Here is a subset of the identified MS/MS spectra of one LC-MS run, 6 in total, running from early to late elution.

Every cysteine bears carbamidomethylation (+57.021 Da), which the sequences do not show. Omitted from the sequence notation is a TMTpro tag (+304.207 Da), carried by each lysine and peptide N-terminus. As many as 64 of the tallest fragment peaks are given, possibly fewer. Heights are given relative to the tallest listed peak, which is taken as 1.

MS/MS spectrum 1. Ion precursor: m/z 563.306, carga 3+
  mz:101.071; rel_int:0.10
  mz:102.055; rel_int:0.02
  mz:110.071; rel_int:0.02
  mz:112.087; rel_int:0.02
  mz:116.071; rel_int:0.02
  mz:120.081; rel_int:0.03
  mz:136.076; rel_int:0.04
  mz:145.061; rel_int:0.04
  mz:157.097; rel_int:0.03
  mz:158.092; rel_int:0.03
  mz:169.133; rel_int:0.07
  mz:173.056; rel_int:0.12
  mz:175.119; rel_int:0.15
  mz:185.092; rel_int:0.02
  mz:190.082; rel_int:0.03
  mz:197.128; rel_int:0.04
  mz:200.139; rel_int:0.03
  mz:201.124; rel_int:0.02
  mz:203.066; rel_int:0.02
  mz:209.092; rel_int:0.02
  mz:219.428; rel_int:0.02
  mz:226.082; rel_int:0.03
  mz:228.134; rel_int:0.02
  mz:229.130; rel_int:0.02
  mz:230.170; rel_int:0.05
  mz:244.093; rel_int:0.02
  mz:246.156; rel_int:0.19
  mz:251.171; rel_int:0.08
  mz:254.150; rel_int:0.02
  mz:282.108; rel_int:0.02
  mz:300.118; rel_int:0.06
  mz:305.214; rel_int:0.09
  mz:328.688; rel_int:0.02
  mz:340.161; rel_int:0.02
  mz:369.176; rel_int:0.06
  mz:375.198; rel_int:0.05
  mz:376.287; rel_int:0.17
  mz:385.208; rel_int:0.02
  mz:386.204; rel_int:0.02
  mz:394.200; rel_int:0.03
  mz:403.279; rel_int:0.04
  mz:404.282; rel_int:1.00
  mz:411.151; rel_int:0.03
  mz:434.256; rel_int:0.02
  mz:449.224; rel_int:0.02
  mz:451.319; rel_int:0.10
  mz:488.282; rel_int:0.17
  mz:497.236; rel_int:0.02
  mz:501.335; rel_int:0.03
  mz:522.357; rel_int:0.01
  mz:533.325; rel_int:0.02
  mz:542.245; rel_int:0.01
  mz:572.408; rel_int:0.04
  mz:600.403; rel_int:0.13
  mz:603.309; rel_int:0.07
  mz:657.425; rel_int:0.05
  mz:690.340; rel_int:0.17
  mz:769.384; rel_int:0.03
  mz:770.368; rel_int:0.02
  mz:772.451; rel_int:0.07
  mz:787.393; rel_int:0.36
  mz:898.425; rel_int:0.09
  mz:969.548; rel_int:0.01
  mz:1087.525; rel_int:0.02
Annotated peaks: 175.119 y1, 246.156 y2, 375.198 y3, 488.282 y4, 603.309 y5, 690.340 y6, 787.393 y7, 394.200 y7 2+, 404.282 b1, 501.335 b2, 600.403 b3, 657.425 b4, 772.451 b5, 158.092 y1-NH3, 229.130 y2-NH3, 769.384 y7-H2O, 770.368 y7-NH3, 898.425 y8-NH3, 449.224 y8-H2O 2+, 376.287 a1, 572.408 a3, 145.061 int. GD-CO, 157.097 int. VG, 169.133 int. PV-CO, 173.056 int. GD, 185.092 int. PS, 197.128 int. PV, 203.066 int. SD, 244.093 int. DQ, 254.150 int. PVG, 282.108 int. PSD-H2O, 300.118 int. PSD, 369.176 int. PVGD, 497.236 int. PVGDQ, 542.245 int. PSDIE, 101.071 immonium Q, 102.055 immonium E, 112.087 immonium R-NH3, 305.214 whole tag
First choice: VPVGDQPSDIEAR via the M+1 peak
Probability correct: 99%
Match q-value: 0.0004

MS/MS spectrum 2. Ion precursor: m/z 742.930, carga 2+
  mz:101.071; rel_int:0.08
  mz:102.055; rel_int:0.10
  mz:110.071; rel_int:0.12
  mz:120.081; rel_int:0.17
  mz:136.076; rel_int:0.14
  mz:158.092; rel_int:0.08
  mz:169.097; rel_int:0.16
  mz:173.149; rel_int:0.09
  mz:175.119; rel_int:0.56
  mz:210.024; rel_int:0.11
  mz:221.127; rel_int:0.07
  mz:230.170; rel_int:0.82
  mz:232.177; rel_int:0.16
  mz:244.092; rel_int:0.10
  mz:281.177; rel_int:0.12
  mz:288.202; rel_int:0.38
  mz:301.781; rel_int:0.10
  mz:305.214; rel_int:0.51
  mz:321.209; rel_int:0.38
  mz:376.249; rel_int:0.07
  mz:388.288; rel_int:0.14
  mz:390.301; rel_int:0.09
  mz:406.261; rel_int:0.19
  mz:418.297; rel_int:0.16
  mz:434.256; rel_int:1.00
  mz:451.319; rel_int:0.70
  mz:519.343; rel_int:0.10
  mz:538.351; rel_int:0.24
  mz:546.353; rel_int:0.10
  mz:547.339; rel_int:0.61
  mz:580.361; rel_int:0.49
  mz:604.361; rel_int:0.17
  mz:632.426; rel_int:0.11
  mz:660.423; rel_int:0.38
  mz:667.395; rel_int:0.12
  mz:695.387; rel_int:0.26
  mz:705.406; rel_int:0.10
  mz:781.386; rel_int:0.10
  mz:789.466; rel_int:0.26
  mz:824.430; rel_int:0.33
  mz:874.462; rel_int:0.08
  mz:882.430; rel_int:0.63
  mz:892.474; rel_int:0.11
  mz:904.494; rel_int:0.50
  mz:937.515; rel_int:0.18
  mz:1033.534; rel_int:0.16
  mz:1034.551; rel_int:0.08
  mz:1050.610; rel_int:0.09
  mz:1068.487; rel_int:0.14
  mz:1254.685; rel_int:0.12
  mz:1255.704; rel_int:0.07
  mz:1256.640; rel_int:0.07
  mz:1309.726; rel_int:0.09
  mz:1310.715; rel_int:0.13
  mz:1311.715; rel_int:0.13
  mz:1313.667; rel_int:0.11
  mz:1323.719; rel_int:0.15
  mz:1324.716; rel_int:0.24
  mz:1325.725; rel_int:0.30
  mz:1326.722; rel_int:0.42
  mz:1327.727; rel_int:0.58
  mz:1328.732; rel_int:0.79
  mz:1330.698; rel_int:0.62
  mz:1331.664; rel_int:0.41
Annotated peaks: 451.319 y1, 580.361 y2, 695.387 y3, 824.430 y4, 937.515 y5, 434.256 b1, 547.339 b2, 660.423 b3, 789.466 b4, 904.494 b5, 1033.534 b6, 406.261 a1, 519.343 a2, 632.426 a3, 102.055 immonium E, 305.214 whole tag
First choice: ELIEDEK via the M+1 peak
Probability correct: 99%
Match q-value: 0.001

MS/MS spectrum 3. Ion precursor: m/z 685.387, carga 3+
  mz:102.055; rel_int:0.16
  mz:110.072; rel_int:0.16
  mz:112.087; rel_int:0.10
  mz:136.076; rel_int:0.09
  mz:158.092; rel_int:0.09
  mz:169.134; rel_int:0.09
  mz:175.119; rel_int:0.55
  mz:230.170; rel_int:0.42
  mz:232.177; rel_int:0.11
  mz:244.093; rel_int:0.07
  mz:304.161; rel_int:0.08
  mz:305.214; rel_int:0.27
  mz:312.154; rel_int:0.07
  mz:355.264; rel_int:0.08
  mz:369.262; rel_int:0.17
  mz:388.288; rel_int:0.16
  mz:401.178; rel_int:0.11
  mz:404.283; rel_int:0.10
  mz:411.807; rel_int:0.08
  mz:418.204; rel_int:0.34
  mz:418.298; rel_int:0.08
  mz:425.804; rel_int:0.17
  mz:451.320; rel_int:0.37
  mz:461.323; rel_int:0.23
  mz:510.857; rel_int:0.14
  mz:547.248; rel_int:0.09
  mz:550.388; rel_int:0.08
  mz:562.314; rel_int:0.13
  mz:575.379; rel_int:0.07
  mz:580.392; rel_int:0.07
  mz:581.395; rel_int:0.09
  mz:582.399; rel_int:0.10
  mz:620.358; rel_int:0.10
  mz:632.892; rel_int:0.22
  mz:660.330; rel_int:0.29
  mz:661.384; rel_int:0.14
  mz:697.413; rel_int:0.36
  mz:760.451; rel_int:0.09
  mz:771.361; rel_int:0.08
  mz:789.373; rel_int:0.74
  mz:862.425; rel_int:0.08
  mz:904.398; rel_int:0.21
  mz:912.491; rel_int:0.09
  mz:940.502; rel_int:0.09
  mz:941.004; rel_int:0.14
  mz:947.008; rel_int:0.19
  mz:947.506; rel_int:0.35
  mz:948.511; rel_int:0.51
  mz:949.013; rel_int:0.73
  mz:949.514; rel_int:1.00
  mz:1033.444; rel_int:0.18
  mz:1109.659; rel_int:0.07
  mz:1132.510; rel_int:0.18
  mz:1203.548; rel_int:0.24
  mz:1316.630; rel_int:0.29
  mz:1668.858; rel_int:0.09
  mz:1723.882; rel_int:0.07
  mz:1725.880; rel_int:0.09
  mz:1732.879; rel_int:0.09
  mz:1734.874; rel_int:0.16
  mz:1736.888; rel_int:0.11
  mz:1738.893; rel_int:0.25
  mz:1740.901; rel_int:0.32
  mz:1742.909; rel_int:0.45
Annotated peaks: 175.119 y1, 304.161 y2, 418.204 y3, 547.248 y4, 660.330 y5, 789.373 y6, 904.398 y7, 1033.444 y8, 1132.510 y9, 1203.548 y10, 1316.630 y11, 369.262 b1 2+, 425.804 b2 2+, 461.323 b3 2+, 510.857 b4 2+, 575.379 b5 2+, 632.892 b6 2+, 697.413 b7 2+, 158.092 y1-NH3, 401.178 y3-NH3, 771.361 y6-H2O, 102.055 immonium E, 112.087 immonium R-NH3, 305.214 whole tag
First choice: KLAVEDEIENER via the M+1 peak
Probability correct: 99%
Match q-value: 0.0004

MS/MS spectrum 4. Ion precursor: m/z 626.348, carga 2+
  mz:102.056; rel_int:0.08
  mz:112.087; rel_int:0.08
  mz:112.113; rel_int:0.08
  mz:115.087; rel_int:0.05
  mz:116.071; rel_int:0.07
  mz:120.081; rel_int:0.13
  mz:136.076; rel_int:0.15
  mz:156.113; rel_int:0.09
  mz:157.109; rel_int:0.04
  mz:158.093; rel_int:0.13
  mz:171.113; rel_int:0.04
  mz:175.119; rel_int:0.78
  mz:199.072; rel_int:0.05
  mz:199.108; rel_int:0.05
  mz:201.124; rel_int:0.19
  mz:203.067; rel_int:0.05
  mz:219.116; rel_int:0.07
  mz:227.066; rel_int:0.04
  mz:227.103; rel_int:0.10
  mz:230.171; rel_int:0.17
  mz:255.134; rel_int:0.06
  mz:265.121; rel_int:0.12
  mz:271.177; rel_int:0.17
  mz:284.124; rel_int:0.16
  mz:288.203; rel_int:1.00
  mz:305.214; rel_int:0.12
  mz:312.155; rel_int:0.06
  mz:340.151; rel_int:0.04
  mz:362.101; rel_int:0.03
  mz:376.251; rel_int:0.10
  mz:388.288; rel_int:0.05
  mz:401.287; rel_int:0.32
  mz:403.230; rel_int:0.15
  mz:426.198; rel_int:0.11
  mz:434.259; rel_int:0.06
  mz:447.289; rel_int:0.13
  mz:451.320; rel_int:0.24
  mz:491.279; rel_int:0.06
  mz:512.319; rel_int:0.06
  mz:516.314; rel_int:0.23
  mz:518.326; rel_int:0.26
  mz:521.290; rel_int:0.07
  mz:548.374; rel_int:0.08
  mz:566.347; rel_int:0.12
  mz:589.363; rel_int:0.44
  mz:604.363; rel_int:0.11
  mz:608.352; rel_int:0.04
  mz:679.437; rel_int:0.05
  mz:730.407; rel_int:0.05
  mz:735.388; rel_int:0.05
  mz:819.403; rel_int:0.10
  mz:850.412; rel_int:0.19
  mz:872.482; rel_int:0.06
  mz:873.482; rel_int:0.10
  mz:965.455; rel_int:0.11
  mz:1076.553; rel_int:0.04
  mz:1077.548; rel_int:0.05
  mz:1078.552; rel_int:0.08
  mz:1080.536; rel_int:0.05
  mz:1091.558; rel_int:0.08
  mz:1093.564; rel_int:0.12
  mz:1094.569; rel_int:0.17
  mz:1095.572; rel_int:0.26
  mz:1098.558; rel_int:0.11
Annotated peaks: 175.119 y1, 288.203 y2, 401.287 y3, 516.314 y4, 730.407 y6, 521.290 b2, 735.388 b4, 850.412 b5, 157.109 y1-H2O, 158.093 y1-NH3, 271.177 y2-NH3, 102.056 immonium E, 112.087 immonium R-NH3, 305.214 whole tag
First choice: SEVDDLLR via the M+1 peak
Probability correct: 98%
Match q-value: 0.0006

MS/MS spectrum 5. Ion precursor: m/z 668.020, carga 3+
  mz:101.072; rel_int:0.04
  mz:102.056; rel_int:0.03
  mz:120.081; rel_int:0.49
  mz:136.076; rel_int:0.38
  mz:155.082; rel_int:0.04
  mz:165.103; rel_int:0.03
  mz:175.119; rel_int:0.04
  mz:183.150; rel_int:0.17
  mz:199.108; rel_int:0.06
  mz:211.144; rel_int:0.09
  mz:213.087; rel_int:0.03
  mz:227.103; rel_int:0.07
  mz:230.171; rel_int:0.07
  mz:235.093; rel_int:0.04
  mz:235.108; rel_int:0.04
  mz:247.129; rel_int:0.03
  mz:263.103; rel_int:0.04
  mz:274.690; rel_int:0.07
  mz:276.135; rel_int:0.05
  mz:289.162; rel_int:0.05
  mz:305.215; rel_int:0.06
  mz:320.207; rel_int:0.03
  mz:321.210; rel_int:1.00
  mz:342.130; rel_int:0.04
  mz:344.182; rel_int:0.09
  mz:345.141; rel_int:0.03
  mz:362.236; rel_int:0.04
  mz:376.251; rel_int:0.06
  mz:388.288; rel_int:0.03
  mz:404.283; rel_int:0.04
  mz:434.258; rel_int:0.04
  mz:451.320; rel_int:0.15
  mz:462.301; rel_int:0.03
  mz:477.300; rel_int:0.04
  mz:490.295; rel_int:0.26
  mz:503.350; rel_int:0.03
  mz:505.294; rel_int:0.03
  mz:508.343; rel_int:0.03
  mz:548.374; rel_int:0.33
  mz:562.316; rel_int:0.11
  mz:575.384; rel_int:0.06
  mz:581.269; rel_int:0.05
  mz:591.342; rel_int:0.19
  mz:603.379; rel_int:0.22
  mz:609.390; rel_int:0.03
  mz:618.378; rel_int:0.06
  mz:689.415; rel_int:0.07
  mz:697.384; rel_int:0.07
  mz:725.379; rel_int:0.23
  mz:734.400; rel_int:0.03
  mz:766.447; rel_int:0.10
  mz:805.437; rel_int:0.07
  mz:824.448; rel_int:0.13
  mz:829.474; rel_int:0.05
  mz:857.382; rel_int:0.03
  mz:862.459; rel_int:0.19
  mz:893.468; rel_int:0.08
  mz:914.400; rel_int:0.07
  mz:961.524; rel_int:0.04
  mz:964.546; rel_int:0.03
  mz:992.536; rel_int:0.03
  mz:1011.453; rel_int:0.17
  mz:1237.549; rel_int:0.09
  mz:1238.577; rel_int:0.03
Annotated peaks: 451.320 y1, 548.374 y2, 274.690 y2 2+, 376.251 b1, 477.300 b2, 591.342 b3, 805.437 b5, 862.459 b6, 961.524 b7, 120.081 immonium F, 305.215 whole tag
First choice: ATNVDGVFDDDPK via the M+1 peak
Probability correct: 99%
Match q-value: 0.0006

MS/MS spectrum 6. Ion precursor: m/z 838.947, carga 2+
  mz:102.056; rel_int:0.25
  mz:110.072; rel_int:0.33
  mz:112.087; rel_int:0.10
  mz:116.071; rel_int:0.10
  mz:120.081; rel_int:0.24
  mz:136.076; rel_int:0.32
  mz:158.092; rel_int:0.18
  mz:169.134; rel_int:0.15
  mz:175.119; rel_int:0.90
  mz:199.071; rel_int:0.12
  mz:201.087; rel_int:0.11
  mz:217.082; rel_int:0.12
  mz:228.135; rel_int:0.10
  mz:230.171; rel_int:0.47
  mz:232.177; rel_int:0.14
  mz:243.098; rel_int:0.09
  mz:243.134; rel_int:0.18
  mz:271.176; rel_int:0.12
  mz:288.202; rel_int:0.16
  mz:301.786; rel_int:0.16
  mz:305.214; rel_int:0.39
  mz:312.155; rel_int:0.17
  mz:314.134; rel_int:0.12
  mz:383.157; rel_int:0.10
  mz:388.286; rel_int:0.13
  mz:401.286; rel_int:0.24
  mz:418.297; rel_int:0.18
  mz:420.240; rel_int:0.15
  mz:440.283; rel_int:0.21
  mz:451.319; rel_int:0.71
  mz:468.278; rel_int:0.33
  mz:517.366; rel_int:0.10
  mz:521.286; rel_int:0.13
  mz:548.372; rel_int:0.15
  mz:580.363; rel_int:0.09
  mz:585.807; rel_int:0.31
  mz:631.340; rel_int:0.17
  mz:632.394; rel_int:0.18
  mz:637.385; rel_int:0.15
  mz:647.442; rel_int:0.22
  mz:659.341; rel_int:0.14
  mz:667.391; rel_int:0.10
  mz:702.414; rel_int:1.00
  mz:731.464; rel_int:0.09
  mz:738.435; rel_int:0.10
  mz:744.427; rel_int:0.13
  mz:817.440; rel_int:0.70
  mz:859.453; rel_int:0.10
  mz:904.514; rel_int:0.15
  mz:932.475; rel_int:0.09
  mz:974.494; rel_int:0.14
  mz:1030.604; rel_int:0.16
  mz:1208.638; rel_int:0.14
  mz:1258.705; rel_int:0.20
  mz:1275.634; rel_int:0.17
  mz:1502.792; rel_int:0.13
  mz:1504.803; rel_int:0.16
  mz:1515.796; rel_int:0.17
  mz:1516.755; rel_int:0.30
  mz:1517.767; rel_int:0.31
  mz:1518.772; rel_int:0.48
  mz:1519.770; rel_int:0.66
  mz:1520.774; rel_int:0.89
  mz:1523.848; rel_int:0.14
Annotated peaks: 175.119 y1, 288.202 y2, 401.286 y3, 702.414 y6, 817.440 y7, 932.475 y8, 468.278 b1, 631.340 b2, 744.427 b3, 859.453 b4, 158.092 y1-NH3, 271.176 y2-NH3, 440.283 a1, 102.056 immonium E, 112.087 immonium R-NH3, 136.076 immonium Y, 305.214 whole tag
First choice: YYLDDTAEIIR via the M+1 peak
Probability correct: 99%
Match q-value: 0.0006

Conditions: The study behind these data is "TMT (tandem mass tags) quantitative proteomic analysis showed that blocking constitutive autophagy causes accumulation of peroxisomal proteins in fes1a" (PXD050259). The sample was sourced from Arabidopsis thaliana. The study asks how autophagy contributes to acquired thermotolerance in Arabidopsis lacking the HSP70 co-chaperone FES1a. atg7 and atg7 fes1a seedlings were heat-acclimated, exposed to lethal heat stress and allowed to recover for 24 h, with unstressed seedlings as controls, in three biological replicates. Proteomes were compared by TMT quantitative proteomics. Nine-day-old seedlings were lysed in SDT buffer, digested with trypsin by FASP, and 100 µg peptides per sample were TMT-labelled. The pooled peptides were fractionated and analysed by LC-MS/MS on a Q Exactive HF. Experimental condition: material: seedlings; medium: MS solid medium. Proteolysis: trypsin. Spectra were recorded on Q Exactive HF using HCD fragmentation.